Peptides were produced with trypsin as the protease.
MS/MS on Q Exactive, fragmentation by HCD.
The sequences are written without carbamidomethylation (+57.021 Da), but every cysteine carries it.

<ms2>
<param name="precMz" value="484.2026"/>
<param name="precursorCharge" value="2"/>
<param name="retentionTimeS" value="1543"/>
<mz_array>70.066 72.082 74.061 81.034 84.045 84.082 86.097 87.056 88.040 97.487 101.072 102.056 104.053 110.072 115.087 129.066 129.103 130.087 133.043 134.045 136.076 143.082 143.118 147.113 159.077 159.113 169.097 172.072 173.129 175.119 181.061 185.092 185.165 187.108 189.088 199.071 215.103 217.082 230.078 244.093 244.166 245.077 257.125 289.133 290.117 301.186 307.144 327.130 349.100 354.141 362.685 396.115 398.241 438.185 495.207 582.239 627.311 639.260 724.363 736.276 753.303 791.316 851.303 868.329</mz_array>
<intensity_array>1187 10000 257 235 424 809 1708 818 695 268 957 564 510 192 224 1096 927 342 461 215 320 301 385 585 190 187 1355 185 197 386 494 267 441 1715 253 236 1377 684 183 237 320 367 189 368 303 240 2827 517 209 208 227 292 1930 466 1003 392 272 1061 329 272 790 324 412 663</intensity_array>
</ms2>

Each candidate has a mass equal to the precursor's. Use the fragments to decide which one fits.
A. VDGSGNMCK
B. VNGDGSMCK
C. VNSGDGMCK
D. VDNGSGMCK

Pick D, VDNGSGMCK.

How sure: near certain
Annotation: 72.082 = imm(V) | 84.082 = imm(K-NH3) | 87.056 = imm(N) | 88.040 = imm(D) | 104.053 = imm(M) | 129.103 = y1-H2O | 130.087 = y1-NH3 | 133.043 = imm(C(cam)) | 147.113 = y1 | 172.072 = internal-NG | 187.108 = a2 | 215.103 = b2 | 230.078 = internal-DN | 289.133 = y2-H2O | 290.117 = y2-NH3 | 307.144 = y2 | 349.100 = internal-GMC | 438.185 = y3 | 495.207 = y4 | 582.239 = y5 | 639.260 = y6 | 736.276 = y7-NH3 | 753.303 = y7 | 851.303 = y8-NH3 | 868.329 = y8